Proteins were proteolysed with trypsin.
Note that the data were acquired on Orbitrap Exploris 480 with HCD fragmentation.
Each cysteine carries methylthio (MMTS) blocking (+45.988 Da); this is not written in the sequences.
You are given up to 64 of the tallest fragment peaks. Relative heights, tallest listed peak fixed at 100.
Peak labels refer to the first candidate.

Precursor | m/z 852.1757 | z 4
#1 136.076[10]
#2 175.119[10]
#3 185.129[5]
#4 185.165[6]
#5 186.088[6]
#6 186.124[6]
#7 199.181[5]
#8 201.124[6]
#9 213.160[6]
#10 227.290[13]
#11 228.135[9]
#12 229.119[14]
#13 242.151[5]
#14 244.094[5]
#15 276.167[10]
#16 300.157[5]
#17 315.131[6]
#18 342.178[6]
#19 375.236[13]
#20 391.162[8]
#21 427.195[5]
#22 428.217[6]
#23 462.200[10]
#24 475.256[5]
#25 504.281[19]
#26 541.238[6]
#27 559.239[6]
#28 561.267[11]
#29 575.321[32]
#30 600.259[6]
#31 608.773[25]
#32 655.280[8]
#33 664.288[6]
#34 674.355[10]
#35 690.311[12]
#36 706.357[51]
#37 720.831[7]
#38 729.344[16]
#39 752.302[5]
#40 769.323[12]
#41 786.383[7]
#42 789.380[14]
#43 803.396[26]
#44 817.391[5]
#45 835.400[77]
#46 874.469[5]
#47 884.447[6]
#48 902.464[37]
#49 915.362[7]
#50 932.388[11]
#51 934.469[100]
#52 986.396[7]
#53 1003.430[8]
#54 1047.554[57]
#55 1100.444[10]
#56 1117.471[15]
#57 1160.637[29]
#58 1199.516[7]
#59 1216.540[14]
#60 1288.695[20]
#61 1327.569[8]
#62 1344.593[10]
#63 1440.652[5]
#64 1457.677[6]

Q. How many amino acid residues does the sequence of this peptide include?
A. 31 residues in total.

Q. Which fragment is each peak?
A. 175.12 [y1 +R]; 276.17 [y2 +T]; 375.24 [y3 +V]; 504.28 [y4 +E]; 575.32 [y5 +A]; 706.36 [y6 +M]; 835.40 [y7 +E]; 934.47 [y8 +V]; 1047.55 [y9 +I]; 1160.64 [y10 +L]; 1288.70 [y11 +Q]; 185.13 [b2 +IA]; 300.16 [b3 +D]; 428.22 [b4 +Q]; 674.36 [b6 +FV]; 803.40 [b7 +E]; 902.46 [b8 +V]; 817.39 [y7-H2O]; 884.45 [b8-H2O]; 874.47 [a8]; 185.17 [IV-CO internal]; 186.09 [AN internal]; 201.12 [VT internal]; 213.16 [IV internal]; 228.14 [VQ internal]; 229.12 [VE internal]; 242.15 [QL internal]; 244.09 [DQ internal]; 315.13 [ADQ internal]; 342.18 [NVQ internal]; 391.16 [DQF internal]; 427.20 [PGGTN internal]; 462.20 [ADQF internal]; 475.26 [FVEV internal]; 541.24 [PGGTNN internal]; 136.08 [immonium Y]

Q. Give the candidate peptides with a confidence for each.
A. IADQFVEVPGGTNNNNYANVQLIVEMAEVTR
Match probability: 0.99
Other candidates: -